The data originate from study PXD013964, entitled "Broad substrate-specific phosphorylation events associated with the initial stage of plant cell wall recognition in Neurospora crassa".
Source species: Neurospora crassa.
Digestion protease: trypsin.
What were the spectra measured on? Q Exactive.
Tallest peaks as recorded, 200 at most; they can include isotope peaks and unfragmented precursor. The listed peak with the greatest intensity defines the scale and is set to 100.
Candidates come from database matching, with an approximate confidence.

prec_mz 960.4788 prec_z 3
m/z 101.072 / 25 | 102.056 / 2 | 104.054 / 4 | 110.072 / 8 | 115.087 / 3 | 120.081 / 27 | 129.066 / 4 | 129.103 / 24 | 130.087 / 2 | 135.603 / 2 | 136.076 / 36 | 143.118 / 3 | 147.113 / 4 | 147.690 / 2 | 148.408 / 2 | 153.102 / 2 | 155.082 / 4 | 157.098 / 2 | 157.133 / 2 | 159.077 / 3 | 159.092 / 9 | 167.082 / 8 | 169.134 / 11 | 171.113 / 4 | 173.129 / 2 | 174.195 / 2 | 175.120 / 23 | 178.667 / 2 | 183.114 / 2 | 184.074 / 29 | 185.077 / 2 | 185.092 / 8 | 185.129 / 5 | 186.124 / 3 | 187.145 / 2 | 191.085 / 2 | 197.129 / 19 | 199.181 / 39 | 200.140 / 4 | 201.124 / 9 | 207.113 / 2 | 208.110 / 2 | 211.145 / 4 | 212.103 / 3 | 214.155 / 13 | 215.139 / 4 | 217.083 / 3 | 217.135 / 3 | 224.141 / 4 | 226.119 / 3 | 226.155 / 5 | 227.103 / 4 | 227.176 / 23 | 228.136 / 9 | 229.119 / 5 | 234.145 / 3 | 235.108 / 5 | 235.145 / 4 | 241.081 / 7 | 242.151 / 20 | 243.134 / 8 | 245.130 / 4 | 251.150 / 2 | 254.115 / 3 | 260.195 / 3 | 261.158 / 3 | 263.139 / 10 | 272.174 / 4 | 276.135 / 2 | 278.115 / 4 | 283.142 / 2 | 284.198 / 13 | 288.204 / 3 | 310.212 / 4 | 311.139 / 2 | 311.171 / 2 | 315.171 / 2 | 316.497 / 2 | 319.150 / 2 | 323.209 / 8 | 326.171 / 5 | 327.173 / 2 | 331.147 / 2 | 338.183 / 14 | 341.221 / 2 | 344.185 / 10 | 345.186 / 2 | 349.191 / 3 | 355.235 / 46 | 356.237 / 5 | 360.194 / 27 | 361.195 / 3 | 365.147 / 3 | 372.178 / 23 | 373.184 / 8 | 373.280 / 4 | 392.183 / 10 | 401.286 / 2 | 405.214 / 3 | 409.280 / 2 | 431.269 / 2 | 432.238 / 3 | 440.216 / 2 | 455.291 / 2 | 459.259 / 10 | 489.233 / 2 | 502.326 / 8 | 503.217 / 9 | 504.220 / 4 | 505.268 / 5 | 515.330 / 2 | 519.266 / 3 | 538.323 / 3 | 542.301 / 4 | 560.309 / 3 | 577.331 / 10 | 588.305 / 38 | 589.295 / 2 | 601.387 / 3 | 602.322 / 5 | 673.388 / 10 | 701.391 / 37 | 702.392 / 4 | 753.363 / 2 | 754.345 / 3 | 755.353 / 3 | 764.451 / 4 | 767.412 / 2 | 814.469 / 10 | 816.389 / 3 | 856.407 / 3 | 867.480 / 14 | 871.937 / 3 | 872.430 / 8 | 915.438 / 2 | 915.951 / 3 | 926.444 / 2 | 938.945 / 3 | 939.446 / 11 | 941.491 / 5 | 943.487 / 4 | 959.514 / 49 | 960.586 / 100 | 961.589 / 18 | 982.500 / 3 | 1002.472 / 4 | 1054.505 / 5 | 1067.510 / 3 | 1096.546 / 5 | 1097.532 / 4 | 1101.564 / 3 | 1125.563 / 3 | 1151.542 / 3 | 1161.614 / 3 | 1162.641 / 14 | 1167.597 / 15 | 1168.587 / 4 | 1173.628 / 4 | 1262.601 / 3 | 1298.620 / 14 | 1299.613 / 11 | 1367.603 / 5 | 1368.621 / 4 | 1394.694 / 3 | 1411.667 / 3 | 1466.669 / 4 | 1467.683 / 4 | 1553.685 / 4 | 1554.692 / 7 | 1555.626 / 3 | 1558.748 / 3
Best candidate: LIQLYNSMSSPSFLMANDTNHNLLR
Reliability: fairly confident
PTMs: none; Molecular formula: C125H199N35O39S2; Intensity explained: 25%; Backbone bonds with an ion: 13 of 24; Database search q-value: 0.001; Organism: Neurospora crassa; Measured neutral mass: 2878.415 Da
Ions assigned: 101.07 -> imm(Q), 104.05 -> imm(M), 110.07 -> imm(H), 120.08 -> imm(F), 136.08 -> imm(Y), 175.12 -> y1, 199.18 -> a2, 227.18 -> b2, 288.20 -> y2, 341.22 -> internal NLL, 355.24 -> b3, 356.24 -> b3 isotope, 365.15 -> internal YNS, 401.29 -> y3, 405.21 -> internal QLY, 515.33 -> y4, 867.48 -> y7, 871.94 -> y15 2+, 915.44 -> y16 2+, 982.50 -> y8, 1096.55 -> y9, 1167.60 -> y10, 1298.62 -> y11, 1299.61 -> y11 isotope, 1394.69 -> y12-NH3